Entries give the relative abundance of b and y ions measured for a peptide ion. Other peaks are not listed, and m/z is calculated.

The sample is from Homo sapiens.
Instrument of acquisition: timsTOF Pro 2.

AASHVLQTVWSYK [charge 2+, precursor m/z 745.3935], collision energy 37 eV
(310.1761,48.9) [y2]
(367.1725,25.5) [b4]
(397.2082,22.3) [y3]
(466.2408,100.0) [b5]
(579.3250,57.5) [b6]
(583.2875,36.2) [y4]
(682.3559,25.5) [y5]
(707.3835,47.9) [b7]
(783.4036,26.6) [y6]
(808.4312,22.3) [b8]
(907.4996,81.9) [b9]
(911.4622,63.8) [y7]
(1024.5463,31.9) [y8]
(1093.5789,12.8) [b10]
(1123.6146,48.9) [y9]
(1347.7056,37.2) [y11]

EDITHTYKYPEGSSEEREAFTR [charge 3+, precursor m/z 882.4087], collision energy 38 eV
(358.1609,15.4) [b3]
(454.7329,40.0) [y7²⁺]
(494.2722,67.7) [y4]
(596.2675,81.5) [b5]
(634.7969,78.5) [y11²⁺]
(697.3151,40.0) [b6]
(699.3182,21.5) [y12²⁺]
(829.3763,93.8) [y14²⁺]
(893.4238,15.4) [y15²⁺]
(974.9554,100.0) [y16²⁺]
(1025.4792,32.3) [y17²⁺]
(1094.0087,50.8) [y18²⁺]
(1151.5367,21.5) [b9]

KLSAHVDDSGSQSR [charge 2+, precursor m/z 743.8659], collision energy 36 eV
(400.2554,81.8) [b4]
(537.3143,100.0) [b5]
(621.2951,34.8) [y6]
(636.3828,57.6) [b6]
(736.3220,15.1) [y7]
(866.4366,40.9) [b8]
(1087.4763,18.2) [y10]
(1097.5222,83.3) [b11]

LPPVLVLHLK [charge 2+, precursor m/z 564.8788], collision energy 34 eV
(397.2558,46.9) [y3]
(407.2653,34.2) [b4]
(510.3398,46.9) [y4]
(520.3494,19.8) [b5]
(609.4083,37.8) [y5]
(619.4178,22.5) [b6]
(722.4923,100.0) [y6]
(821.5607,41.4) [y7]
(869.5607,9.0) [b8]
(918.6135,91.0) [y8]
(1015.6663,10.8) [y9]

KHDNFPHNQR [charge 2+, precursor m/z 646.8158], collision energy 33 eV
(417.2205,52.8) [y3]
(554.2794,31.5) [y4]
(651.3322,100.0) [y5]
(798.4006,27.0) [y6]
(912.4435,54.0) [y7]
(1027.4705,55.1) [y8]
(1164.5293,54.0) [y9]

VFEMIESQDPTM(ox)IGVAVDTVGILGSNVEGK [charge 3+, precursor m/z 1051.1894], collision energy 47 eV
(376.1867,35.8) [b3]
(507.2272,31.3) [b4]
(690.3417,100.0) [y7]
(803.4258,47.8) [y8]
(916.5098,50.7) [y9]
(973.5313,32.8) [y10]
(1173.6473,40.3) [y12]
(1288.6743,49.2) [y13]
(1387.7427,14.9) [y14]
(1424.6072,32.8) [b12]
(1458.7799,14.9) [y15]

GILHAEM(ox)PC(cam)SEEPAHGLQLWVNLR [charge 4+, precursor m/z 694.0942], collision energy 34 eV
(384.6891,29.0) [b7²⁺]
(402.2459,5.9) [y3]
(421.2558,13.6) [b4]
(433.2155,32.0) [b8²⁺]
(492.2929,20.1) [b5]
(501.3144,37.3) [y4]
(618.3540,53.3) [y10²⁺]
(621.3355,71.6) [b6]
(685.7894,17.2) [b12²⁺]
(687.3937,44.4) [y5]
(702.3989,50.3) [y12²⁺]
(766.9202,41.4) [y13²⁺]
(768.3709,100.0) [b7]
(800.4777,44.4) [y6]
(866.8745,17.2) [b16²⁺]
(874.9576,33.1) [y15²⁺]
(923.4166,43.2) [b17²⁺]
(928.5363,20.7) [y7]
(954.9729,5.9) [y16²⁺]
(1003.4993,32.5) [y17²⁺]
(1041.6204,13.0) [y8]
(1098.6418,13.6) [y9]
(1112.4863,5.9) [b10]
(1235.7008,14.8) [y10]
(1306.7379,7.7) [y11]
(1403.7906,41.4) [y12]

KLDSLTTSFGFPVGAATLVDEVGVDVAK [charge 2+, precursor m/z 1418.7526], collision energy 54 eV
(432.2453,66.2) [y4]
(588.3351,53.5) [y6]
(816.4462,63.4) [y8]
(1030.5415,100.0) [y10]
(1197.6150,14.1) [b11]
(1443.7689,49.3) [y15]

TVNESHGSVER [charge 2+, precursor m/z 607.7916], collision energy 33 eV
(315.1663,55.6) [b3]
(547.2834,100.0) [y5]
(684.3423,71.6) [y6]
(771.3744,12.3) [y7]
(900.4170,28.4) [y8]
(1014.4599,12.3) [y9]

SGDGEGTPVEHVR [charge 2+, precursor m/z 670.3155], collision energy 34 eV
(260.0877,15.9) [b3]
(274.1874,23.0) [y2]
(317.1092,4.9) [b4]
(411.2463,53.5) [y3]
(446.1518,36.7) [b5]
(503.1732,8.9) [b6]
(540.2889,30.1) [y4]
(604.2209,29.2) [b7]
(639.3573,34.5) [y5]
(736.4100,100.0) [y6]
(800.3421,19.5) [b9]
(837.4577,15.0) [y7]
(894.4792,53.5) [y8]
(929.3847,11.1) [b10]
(1023.5218,20.8) [y9]
(1066.4436,5.3) [b11]
(1080.5432,19.9) [y10]
(1165.5120,27.4) [b12]
(1195.5702,8.9) [y11]

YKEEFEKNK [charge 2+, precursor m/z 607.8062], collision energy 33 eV
(261.1557,30.8) [y2]
(292.1656,100.0) [b2]
(389.2507,74.7) [y3]
(421.2082,78.0) [b3]
(518.2933,74.7) [y4]
(550.2507,35.2) [b4]
(665.3617,86.8) [y5]
(697.3192,45.0) [b5]
(794.4043,39.6) [y6]
(826.3618,43.9) [b6]
(923.4469,78.0) [y7]
(954.4567,90.1) [b7]
(1051.5419,28.6) [y8]

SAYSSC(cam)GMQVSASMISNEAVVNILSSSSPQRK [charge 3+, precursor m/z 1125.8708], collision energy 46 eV
(409.1718,44.1) [b4]
(496.2038,16.2) [b5]
(528.3253,30.9) [y4]
(608.8359,100.0) [y11²⁺]
(656.2344,72.1) [b6]
(658.3701,35.3) [y12²⁺]
(702.3893,32.3) [y6]
(713.2559,16.2) [b7]
(743.4229,42.7) [y14²⁺]
(864.9656,86.8) [y16²⁺]
(908.4816,48.5) [y17²⁺]
(965.0236,80.9) [y18²⁺]
(989.5374,38.2) [y9]
(1030.5438,66.2) [y19²⁺]
(1071.4233,16.2) [b10]
(1074.0599,76.5) [y20²⁺]
(1109.5785,41.2) [y21²⁺]
(1153.0945,52.9) [y22²⁺]
(1202.6287,44.1) [y23²⁺]
(1266.6580,16.2) [y24²⁺]
(1315.7328,58.8) [y12]
(1316.5245,20.6) [b13]
(1332.1782,58.8) [y25²⁺]
(1360.6890,14.7) [y26²⁺]
(1484.2202,29.4) [y28²⁺]
(1527.7363,80.9) [y29²⁺]